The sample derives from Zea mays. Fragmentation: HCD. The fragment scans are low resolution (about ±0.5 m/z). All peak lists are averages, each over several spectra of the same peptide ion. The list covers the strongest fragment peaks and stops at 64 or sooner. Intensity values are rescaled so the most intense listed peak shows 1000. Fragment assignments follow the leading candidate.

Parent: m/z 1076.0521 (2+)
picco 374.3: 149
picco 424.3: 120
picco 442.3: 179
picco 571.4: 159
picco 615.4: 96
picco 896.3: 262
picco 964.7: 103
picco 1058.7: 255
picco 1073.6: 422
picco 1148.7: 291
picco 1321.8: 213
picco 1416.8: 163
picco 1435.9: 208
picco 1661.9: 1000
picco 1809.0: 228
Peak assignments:
1073.6 y10+
1321.8 y12+
1435.9 y13+
1661.9 y15+
1809.0 y16+
Likeliest peptide: NEVFPENTFTTKPTAEVVK - 90%
Intensity explained: 54%
Bonds covered: 5 of 18
Residues the ladder does not order: N1-V3, P5-E6, T8-F9, T10-K19